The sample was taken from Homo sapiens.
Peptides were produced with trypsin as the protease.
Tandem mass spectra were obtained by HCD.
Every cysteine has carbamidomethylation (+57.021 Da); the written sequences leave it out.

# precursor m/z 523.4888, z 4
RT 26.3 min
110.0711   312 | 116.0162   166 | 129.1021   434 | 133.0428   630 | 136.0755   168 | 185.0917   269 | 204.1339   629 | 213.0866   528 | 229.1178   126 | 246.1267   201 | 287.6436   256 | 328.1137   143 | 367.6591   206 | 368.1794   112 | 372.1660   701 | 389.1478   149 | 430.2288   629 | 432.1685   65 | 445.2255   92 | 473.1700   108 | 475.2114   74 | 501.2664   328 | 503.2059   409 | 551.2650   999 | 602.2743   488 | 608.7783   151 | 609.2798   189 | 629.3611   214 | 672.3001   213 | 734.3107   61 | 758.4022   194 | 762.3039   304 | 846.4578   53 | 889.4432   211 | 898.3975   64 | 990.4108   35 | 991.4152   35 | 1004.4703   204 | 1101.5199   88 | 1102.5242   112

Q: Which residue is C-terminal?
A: That is lysine (K).

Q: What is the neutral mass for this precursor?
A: 2089.926 Da = 4 × (m/z − 1.00728).

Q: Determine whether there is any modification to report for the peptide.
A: No modifications to list.

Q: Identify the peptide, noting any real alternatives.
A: AYHMVCLDPDMEKAPEGK
Estimated confidence: high, 99%
Competing matches: none

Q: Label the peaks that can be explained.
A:
Imm-H: 110.0711
y(1)-H2O: 129.1021
Imm-C(cam): 133.0428
Imm-Y: 136.0755
DP-CO internal: 185.0917
y(2): 204.1339
DP internal: 213.0866
LD internal: 229.1178
DPD internal: 328.1137
b(3): 372.1660
CLD internal: 389.1478
y(4): 430.2288
YHM internal: 432.1685
y(8)++: 445.2255
PDME internal: 473.1700
a(4): 475.2114
y(5): 501.2664
b(4): 503.2059
y(10)++: 551.2650
b(5): 602.2743
y(11)++: 608.7783
y(11)++ isotope: 609.2798
y(6): 629.3611
PDMEKA internal: 672.3001
a(6): 734.3107
y(7): 758.4022
b(6): 762.3039
y(8): 889.4432
b(8): 990.4108
b(8) isotope: 991.4152
y(9): 1004.4703
y(10): 1101.5199
y(10) isotope: 1102.5242

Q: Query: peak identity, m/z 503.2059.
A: At m/z 503.2059 the ion is b(4), which denotes the first 4 residues (AYHM), charge 1+.

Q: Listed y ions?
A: y2, y4, y5, y6, y7, y8, y9, y10 and y11.